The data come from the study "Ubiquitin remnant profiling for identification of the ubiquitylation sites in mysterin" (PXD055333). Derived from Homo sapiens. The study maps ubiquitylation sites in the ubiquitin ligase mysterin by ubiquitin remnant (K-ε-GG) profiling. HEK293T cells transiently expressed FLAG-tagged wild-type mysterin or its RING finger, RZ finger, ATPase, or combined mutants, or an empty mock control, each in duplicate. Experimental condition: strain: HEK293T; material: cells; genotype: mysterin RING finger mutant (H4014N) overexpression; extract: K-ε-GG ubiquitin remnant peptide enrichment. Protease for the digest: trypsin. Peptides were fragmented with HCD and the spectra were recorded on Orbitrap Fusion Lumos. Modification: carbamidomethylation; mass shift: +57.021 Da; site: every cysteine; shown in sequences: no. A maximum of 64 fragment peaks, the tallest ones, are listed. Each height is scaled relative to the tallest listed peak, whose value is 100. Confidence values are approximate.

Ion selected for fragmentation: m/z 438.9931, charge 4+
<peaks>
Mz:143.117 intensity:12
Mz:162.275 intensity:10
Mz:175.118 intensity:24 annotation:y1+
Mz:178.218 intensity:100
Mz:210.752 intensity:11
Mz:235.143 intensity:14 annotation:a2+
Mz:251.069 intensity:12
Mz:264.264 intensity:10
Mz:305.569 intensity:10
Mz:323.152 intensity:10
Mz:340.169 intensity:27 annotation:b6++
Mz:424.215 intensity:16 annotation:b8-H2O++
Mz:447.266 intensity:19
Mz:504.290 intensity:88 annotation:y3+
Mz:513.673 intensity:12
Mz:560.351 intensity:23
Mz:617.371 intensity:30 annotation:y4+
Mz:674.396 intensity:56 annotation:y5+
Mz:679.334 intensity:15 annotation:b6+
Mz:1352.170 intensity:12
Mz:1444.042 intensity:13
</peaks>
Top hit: VYAHHAVSTLGISK(gg)R - 90%
Mods: a diglycine remnant of ubiquitin on K14; Chemical formula: C77H125N25O22; Protein's organism: Homo sapiens; Neutral mass: 1751.943 Da; Order not shown by the fragments: V1-A6, V7-L10, S13-K14